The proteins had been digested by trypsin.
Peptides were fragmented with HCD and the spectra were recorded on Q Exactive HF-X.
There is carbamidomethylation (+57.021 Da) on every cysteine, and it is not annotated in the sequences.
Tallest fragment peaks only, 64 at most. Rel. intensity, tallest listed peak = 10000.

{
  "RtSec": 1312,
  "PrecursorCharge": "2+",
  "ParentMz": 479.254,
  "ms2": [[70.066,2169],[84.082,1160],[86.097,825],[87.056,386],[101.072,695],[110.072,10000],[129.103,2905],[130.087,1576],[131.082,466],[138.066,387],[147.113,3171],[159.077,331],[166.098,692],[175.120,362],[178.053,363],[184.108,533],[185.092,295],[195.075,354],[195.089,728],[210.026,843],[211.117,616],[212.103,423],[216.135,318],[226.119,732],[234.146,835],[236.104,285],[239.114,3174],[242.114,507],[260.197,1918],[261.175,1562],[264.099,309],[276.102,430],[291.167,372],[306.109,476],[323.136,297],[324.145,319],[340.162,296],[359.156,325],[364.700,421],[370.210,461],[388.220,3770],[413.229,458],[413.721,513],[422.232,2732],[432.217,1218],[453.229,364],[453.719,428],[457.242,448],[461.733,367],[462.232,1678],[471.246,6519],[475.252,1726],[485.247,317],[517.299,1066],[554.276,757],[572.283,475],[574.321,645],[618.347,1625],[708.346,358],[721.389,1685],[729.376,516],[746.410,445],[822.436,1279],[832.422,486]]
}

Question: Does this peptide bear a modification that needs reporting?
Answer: No, none to report.

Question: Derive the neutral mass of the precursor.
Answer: M = (m/z − 1.00728) × 2 = 956.493 Da.

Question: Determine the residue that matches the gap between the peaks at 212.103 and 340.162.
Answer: Here the gap is 128.059, a match for glutamine (Q) with its residue mass of 128.059.

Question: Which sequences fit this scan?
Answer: NPQTGAEIK (prob. 0.99)

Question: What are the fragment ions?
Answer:
y1	147.113
y2	260.197
y5	517.299
y6	618.347
y7	746.410
y8++	422.232
b2	212.103
b3	340.162
y1-H2O	129.103
y1-NH3	130.087
y7-NH3	729.376
y7-H2O++	364.700
y8-H2O++	413.229
y8-NH3++	413.721
b2-NH3	195.075
b3-NH3	323.136
a1	87.056
a2	184.108
int(TGAE)	359.156
Imm-P	70.066
Imm-K-NH3	84.082
Imm-L/I	86.097
Imm-Q	101.072
Likely also present: HTFVSPGSK/2 at m/z 480.25, with y2 234.146, b2 239.114, y3 291.167, y4 388.220, y5 475.252, b5 572.283, y6 574.321, y7 721.389, y8 822.436